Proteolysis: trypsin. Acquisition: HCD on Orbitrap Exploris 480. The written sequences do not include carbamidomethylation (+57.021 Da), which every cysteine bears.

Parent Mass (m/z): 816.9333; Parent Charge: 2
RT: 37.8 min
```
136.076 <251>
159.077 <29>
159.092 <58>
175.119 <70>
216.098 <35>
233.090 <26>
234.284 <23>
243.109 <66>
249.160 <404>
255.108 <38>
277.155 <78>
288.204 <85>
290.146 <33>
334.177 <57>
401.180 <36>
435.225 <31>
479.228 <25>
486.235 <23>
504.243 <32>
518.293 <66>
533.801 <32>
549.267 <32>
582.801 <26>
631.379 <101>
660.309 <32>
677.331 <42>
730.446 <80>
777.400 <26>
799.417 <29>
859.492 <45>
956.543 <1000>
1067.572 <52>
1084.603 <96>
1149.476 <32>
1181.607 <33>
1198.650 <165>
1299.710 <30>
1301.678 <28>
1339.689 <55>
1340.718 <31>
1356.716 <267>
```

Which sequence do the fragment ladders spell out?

Precursor m/z = 816.9333, charge = 2+, neutral mass = 1631.852 Da.

Series: y; read from: C-terminus; start: water plus a proton (19.018):
y1 175.119: +156.101 = R
y2 288.204: +113.085 = L/I
y4 518.293: +230.089 = a gap that may be E + T, or M + V (this step gives no order)
y5 631.379: +113.086 = L/I
y6 730.446: +99.067 = V
y7 859.492: +129.046 = E
y8 956.543: +97.051 = P
y9 1084.603: +128.060 = Q
y10 1198.650: +114.047 = N
y12 1356.716: +158.066 = a gap that may be A + S, or G + T (this step gives no order)
Between the last y ion and the whole peptide (MH+): 276.14 = a gap that may be L/I + Y (this step gives no order)

b-ion ladder, read starting at the N-terminus, from a single proton (1.007):
b2 277.155: +276.148 = a gap that may be L/I + Y (this step gives no order)
b3 334.177: +57.022 = G
b4 435.225: +101.048 = T
b5 549.267: +114.042 = N
b6 677.331: +128.064 = Q

Together the steps give [276.148 Da]GTNQPEVL[230.089 Da]LR, with each open stretch written as its mass. L is written for L/I.

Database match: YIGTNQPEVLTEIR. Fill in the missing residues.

276.148: YI, 276.147 by calculation
230.089: TE, 230.090 by calculation
Calculated mass 1631.852 Da; observed 1631.852 Da.

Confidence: 99%
Ion assignments:
y8+	956.543
a2+	249.160
y12+	1356.716
Y immonium	136.076
y10+	1198.650
y5+	631.379
y9+	1084.603
y2+	288.204
y6+	730.446
b2+	277.155
y1+	175.119
internal NQ	243.109
y4+	518.293
b3+	334.177
y12-NH3+	1339.689
y9-NH3+	1067.572
y7+	859.492
b6+	677.331
internal GTNQ	401.180
internal TN	216.098
y10-NH3+	1181.607
y9-H2O++	533.801
b5+	549.267
b4+	435.225
internal GT	159.077